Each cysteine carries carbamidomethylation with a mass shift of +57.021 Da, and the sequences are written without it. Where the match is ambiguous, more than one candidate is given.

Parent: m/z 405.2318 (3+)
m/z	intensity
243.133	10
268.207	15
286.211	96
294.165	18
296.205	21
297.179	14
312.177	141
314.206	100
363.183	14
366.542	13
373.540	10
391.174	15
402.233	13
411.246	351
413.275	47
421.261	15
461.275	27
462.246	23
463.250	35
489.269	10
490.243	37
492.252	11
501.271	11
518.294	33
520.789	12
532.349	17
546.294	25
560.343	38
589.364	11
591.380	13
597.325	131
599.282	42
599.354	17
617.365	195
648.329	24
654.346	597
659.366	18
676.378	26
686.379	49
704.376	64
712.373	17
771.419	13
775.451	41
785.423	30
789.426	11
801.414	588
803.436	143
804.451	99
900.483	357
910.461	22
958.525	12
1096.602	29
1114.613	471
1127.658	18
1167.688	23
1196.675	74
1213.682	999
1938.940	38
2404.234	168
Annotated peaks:
ion	m/z
y2	312.177
y3	411.246
y4	597.325
y5	654.346
y6	801.414
y7	900.483
y8	1114.613
b2	314.206
b3	413.275
b4	560.343
b5	617.365
b6	803.436
y2-H2O	294.165
b2-NH3	297.179
b5-H2O	599.354
a2	286.211
a4	532.349
a6	775.451
prec	1213.682
internal FGW	391.174
internal K(hib)VF	461.275
internal VFGW	490.243
internal K(hib)VFG	518.294
Candidates, best first:
  VK(hib)VFGWVHR, very low, 35%
Precursor neutral mass: 1212.674 Da

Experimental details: This one is from Mus musculus. Conditions of this sample: material: kidney. Protease used: trypsin. The mass spectrometer used for acquisition was timsTOF Pro. The peak lists were processed by MaxQuant, which moves fragments of known charge to their 1+ m/z.